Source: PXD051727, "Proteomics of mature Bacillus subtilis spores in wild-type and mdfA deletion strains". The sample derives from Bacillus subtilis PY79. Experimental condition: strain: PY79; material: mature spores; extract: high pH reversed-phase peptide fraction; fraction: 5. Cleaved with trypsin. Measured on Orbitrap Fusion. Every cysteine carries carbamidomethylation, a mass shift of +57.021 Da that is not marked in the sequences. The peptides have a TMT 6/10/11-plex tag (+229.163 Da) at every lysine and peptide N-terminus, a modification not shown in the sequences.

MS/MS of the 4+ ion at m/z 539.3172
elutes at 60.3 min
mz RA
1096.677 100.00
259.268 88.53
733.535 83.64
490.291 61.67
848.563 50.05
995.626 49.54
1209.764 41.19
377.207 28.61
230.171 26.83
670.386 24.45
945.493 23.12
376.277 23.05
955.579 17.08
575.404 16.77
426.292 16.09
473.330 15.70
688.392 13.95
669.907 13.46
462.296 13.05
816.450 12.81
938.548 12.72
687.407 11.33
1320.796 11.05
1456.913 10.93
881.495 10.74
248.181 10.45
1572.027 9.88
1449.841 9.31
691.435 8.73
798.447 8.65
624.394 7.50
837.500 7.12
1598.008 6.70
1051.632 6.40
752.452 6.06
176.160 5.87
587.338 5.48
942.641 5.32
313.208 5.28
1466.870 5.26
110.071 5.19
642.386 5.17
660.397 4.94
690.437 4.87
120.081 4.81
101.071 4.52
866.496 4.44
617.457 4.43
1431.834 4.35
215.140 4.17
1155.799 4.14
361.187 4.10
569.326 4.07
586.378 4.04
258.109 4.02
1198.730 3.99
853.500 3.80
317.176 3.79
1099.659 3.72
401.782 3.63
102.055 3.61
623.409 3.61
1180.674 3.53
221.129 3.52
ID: M[+15.9949]LPTQEITFN[+0.9840]KK (firm, 99%)
Molecular formula: C89[13C]12H167N18[15N]3O27S
Calculated monoisotopic mass: 2153.2375 Da
Mass error: +1.0 ppm
Backbone bonds with an ion: 11 of 11
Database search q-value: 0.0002
Taxon: Bacillus subtilis
Measured neutral mass: 2153.240 Da
Explained peaks:
* 376.277 = y1
* 733.535 = y2
* 848.563 = y3
* 995.626 = y4
* 1096.677 = y5
* 1209.764 = y6
* 669.907 = y7^2
* 1466.870 = y8
* 377.207 = b1
* 490.291 = b2
* 587.338 = b3
* 688.392 = b4
* 816.450 = b5
* 945.493 = b6
* 1320.796 = y7-18
* 1449.841 = y8-17
* 426.292 = b2-64
* 624.394 = b4-64
* 670.386 = b4-18
* 752.452 = b5-64
* 798.447 = b5-18
* 881.495 = b6-64
* 462.296 = a2
* 660.397 = a4
* 215.140 = internal IT
* 258.109 = internal QE
* 101.071 = Imm-Q
* 102.055 = Imm-E
* 120.081 = Imm-F
* 230.171 = cleaved tag